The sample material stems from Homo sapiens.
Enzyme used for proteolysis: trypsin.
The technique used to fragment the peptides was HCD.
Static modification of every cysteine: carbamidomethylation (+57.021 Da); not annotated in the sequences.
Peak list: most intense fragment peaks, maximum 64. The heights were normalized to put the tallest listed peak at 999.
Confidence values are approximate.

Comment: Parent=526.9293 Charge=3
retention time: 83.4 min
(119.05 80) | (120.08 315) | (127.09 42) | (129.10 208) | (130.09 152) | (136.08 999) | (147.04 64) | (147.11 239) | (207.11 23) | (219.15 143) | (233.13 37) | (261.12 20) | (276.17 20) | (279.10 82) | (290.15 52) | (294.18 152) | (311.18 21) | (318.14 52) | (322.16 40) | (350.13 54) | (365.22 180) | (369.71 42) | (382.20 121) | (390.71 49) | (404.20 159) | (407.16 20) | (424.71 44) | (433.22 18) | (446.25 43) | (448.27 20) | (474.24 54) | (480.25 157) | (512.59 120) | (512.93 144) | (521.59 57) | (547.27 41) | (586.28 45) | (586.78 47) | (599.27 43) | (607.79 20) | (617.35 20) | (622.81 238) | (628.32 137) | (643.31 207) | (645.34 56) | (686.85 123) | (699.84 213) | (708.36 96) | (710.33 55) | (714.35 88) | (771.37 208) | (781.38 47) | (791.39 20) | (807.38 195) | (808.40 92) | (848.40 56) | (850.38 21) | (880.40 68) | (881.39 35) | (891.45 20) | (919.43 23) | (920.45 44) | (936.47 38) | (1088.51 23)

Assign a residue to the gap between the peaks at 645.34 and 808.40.
The spacing comes out at 163.06. That corresponds to tyrosine (Y), residue mass 163.06.

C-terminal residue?
Residue: lysine (K).

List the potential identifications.
(+43.01)-YKRPGYGAYDAFK
Probability: 0.99

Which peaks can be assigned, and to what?
y1 = 147.11; y2 = 294.18; y3 = 365.22; y4 = 480.25; y5 = 643.31; y5^2 = 322.16; y6 = 714.35; y7 = 771.37; y10 = 1088.51; y11^2 = 622.81; y12^2 = 686.85; b5 = 645.34; b6 = 808.40; b7^2 = 433.22; b8 = 936.47; b10^2 = 607.79; y1-H2O = 129.10; y1-NH3 = 130.09; y2-H2O = 276.17; b2-NH3 = 318.14; b3-NH3 = 474.24; b5-NH3 = 628.32; b6-NH3 = 791.39; b7-NH3 = 848.40; b7-NH3^2 = 424.71; b8-NH3 = 919.43; b10-NH3^2 = 599.27; a5 = 617.35; int. YD = 279.10; int. RPG = 311.18; int. AYD = 350.13; int. GAYD = 407.16; immonium F = 120.08; immonium Y = 136.08

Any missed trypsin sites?
Missed cleavage count: 1; located after K2.

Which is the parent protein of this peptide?
Eukaryotic translation initiation factor 2 subunit 1 (EIF2S1, P05198), residues 142 to 154.

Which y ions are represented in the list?
y1, y2, y3, y4, y5, y6, y7, y10, y11 and y12.

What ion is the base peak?
The ion observed at m/z 136.08 is immonium Y. It represents the immonium ion of tyrosine.